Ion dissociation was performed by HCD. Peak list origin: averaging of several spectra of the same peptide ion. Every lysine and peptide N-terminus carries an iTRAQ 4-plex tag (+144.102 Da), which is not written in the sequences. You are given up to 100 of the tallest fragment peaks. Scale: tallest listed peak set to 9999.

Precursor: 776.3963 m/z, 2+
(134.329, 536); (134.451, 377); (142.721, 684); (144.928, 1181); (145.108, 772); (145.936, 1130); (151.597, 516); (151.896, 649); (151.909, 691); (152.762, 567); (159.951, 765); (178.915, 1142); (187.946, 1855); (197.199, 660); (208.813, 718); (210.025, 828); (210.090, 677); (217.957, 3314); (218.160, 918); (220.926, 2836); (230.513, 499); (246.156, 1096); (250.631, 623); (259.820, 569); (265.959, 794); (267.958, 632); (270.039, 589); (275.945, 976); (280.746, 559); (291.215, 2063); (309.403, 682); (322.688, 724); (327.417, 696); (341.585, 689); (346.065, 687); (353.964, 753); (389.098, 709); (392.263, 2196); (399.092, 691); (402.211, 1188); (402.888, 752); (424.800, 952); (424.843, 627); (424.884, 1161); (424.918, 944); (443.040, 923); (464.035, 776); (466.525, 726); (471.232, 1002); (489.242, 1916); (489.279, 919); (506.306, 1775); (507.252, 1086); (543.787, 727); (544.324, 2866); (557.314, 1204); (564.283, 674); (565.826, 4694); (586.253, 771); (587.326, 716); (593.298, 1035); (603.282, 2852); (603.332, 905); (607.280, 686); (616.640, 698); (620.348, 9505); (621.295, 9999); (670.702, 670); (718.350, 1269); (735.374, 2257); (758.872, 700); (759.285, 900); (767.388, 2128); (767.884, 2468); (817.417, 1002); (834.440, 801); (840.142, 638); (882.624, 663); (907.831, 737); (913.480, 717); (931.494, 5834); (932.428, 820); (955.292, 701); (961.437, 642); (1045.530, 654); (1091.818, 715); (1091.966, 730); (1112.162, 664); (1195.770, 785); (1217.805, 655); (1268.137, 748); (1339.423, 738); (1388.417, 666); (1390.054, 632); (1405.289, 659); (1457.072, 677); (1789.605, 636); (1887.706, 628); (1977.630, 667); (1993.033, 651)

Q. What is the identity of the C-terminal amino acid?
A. Lysine, symbol K.

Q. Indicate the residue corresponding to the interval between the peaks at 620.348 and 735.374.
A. Subtraction gives 115.026, which matches the residue mass of aspartate (D) (115.027).

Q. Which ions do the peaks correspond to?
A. 291.215 [y1+ +K]; 392.263 [y2+ +T]; 506.306 [y3+ +N]; 620.348 [y4+ +N]; 735.374 [y5+ +D]; 834.440 [y6+ +V]; 931.494 [y7+ +P]; 1045.530 [y8+ +N]; 246.156 [b1+ +T]; 507.252 [b4+ +SSS]; 621.295 [b5+ +N]; 718.350 [b6+ +P]; 817.417 [b7+ +V]; 489.279 [y3-NH3+]; 913.480 [y7-H2O+]; 402.211 [b3-H2O+]; 489.242 [b4-H2O+]; 603.282 [b5-H2O+]; 218.160 [a1+]; 593.298 [a5+]; 767.388 [parent-H2O++]; 767.884 [parent-NH3++]; 145.108 [tag ion]

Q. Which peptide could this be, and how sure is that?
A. TSSSNPVDNNTK [99%]

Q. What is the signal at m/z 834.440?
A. m/z 834.440 is assigned as y6+, that is, the last 6 residues (VDNNTK), charge 1+.

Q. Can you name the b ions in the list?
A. b1, b4, b5, b6 and b7.